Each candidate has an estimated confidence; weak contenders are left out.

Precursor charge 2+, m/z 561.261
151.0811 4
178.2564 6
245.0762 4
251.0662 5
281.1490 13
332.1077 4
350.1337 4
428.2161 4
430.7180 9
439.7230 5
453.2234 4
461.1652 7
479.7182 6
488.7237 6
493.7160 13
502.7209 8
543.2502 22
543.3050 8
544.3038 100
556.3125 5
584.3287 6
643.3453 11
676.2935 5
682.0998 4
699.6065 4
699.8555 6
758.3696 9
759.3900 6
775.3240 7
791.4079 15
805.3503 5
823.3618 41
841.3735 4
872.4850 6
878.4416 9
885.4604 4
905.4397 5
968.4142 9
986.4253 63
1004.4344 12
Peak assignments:
y2 281.1490
y3 428.2161
y4 556.3125
y5 643.3453
y6 758.3696
y7 905.4397
y7^2 453.2234
b7 841.3735
b8 1004.4344
b8^2 502.7209
b4-H2O 461.1652
b6-H2O 676.2935
b7-H2O 823.3618
b8-H2O 986.4253
b8-H2O^2 493.7160
int(SFD) 350.1337
ID: ESFDSKFYV
Certainty: 0.99
Mods: none | Molecular formula: C53H72N10O17 | Calculated monoisotopic mass: 1120.5077 Da | Matched intensity: 45% | Backbone bonds with an ion: 7 of 8 | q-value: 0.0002 | Protein match: Threonylcarbamoyladenosine tRNA methylthiotransferase (CDKAL1, Q5VV42) | Residues: 445-453 | Protein's organism: Homo sapiens | Order not shown by the fragments: E1-S2

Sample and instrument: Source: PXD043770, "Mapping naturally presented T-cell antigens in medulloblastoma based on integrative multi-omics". Sample origin: Homo sapiens. The sample: material: brain tumor tissue; clinical group: medulloblastoma; extract: HLA class I immunoprecipitation (W6/32). The spectra come from peptides that were not subjected to protease digestion. Fragment spectra were generated by CID and measured on Orbitrap Fusion Lumos.